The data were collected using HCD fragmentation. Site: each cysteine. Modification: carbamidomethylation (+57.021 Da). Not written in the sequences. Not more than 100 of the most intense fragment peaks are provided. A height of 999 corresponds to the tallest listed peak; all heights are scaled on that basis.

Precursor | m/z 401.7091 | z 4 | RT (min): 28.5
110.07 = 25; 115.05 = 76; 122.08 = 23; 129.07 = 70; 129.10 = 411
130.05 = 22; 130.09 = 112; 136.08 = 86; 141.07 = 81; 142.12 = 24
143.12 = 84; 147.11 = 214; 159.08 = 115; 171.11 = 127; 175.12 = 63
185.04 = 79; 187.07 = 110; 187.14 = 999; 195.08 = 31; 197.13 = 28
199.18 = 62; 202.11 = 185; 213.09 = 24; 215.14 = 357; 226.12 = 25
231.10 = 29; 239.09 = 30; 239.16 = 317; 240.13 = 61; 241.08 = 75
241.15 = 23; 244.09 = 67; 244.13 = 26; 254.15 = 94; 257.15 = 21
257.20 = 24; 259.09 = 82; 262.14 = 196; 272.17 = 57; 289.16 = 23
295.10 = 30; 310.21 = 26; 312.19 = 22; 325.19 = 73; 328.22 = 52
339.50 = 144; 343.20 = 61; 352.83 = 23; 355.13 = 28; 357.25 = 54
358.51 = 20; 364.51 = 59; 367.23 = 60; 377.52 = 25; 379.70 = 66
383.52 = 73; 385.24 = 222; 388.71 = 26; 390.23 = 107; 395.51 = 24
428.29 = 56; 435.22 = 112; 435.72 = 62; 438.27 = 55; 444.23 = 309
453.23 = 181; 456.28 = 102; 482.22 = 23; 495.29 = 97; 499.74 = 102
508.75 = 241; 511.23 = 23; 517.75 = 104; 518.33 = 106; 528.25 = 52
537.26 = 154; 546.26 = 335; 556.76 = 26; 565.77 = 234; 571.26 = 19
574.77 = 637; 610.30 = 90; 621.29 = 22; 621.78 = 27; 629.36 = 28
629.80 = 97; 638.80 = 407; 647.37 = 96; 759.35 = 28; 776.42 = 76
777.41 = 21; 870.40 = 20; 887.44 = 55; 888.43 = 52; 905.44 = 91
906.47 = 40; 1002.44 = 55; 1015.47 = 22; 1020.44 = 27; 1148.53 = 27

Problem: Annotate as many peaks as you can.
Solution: 147.11: y1, 262.14: y2, 390.23: y3, 518.33: y4, 647.37: y5, 776.42: y6, 388.71: y6++, 453.23: y7++, 517.75: y8++, 546.26: y9++, 364.51: y9+++, 574.77: y10++, 383.52: y10+++, 610.30: y11++, 638.80: y12++, 215.14: b2, 328.22: b3, 385.24: b4, 456.28: b5, 129.10: y1-H2O, 130.09: y1-NH3, 244.13: y2-H2O, 629.36: y5-H2O, 379.70: y6-H2O++, 888.43: y7-NH3, 444.23: y7-H2O++, 508.75: y8-H2O++, 537.26: y9-H2O++, 565.77: y10-H2O++, 629.80: y12-H2O++, 197.13: b2-H2O, 310.21: b3-H2O, 367.23: b4-H2O, 438.27: b5-H2O, 495.29: b6-H2O, 187.14: a2, 357.25: a4, 428.29: a5, 115.05: int. GG, 129.07: int. GA, 143.12: int. LG-CO, 159.08: int. GE-CO, 171.11: int. LG, 187.07: int. GE, 231.10: int. EE-CO, 241.08: int. EE-H2O, 244.09: int. GGE, 257.20: int. KK, 259.09: int. EE

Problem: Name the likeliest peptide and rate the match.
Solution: TLLGAGGEEEEKKDK (99%)

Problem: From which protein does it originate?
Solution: Plasma membrane calcium-transporting ATPase 3 (ATP2B3, Q16720), residues 290 to 304; number of other genes with the same peptide: 1.

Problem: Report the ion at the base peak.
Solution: At m/z 187.14: a2, corresponding to the first 2 residues (TL), charge 1+, minus CO.

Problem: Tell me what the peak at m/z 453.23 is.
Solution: Ion y7++ is the peak at m/z 453.23: the last 7 residues (EEEKKDK), charge 2+.

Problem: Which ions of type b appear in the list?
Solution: b2, b3, b4 and b5.